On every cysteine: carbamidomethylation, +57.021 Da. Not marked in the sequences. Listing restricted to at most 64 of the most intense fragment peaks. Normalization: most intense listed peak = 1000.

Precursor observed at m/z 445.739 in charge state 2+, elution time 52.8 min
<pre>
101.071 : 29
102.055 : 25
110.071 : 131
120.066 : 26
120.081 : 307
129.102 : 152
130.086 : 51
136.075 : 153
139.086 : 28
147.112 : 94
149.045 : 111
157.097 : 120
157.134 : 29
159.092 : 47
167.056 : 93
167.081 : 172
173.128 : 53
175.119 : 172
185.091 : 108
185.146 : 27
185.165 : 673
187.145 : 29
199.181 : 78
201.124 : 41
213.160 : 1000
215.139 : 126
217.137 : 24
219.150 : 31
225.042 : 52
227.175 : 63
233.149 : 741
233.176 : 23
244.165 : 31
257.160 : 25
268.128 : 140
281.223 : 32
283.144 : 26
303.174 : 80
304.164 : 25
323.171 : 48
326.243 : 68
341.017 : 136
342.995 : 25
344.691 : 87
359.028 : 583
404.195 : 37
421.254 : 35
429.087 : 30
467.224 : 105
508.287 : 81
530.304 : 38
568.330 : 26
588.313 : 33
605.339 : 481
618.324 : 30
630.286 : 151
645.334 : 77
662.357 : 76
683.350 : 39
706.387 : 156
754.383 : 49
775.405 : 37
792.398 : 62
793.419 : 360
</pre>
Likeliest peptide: PSTPSFVR (prob. 0.99)
Molecular formula: C40H63N11O12
Monoisotopic mass: 889.4658 Da
Backbone bonds with an ion: 6 of 7
Precursor neutral mass: 889.463 Da
Order taken from the database: F6-V7
Peak assignments: 605.339 = y5, 793.419 = y7, 120.081 = F immonium, 175.119 = y1, 167.081 = b2-H2O, 706.387 = y6, 268.128 = b3-H2O, 157.097 = a2, 185.091 = b2, 344.691 = y6-H2O(2+), 508.287 = y4, 303.174 = y5(2+), 775.405 = y7-H2O, 421.254 = y3, 588.313 = y5-NH3, 257.160 = y2-NH3

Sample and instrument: Peptides were produced with trypsin as the protease. Frag. method: HCD.